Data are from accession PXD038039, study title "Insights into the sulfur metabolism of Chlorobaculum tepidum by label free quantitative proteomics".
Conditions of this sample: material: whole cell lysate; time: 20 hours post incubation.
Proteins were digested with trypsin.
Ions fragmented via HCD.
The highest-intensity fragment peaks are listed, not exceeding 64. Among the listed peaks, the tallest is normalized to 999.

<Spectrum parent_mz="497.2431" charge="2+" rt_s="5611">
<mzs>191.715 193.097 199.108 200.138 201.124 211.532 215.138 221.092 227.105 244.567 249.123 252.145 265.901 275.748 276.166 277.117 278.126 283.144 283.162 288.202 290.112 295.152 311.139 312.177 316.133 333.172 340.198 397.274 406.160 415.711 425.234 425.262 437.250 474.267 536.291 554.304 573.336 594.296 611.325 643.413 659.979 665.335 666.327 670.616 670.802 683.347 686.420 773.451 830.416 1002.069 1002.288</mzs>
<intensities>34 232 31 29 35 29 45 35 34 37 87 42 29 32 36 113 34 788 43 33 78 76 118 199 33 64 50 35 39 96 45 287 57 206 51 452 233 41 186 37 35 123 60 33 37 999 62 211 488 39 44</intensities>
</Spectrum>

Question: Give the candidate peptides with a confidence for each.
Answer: YFEEIHR [firm]

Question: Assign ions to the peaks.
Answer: 249.123 is int FE-CO, 277.117 is int FE, 283.144 is a2, 295.152 is y2-NH3, 311.139 is b2, 312.177 is y2, 333.172 is y5-H2O++, 406.160 is int FEE, 415.711 is y6++, 425.262 is y3, 536.291 is y4-H2O, 554.304 is y4, 665.335 is y5-H2O, 666.327 is y5-NH3, 683.347 is y5, 830.416 is y6

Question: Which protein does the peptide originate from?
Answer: Bacteriochlorophyllide d C-20 methyltransferase (bchU, Q8KGE0), residues 145 to 151.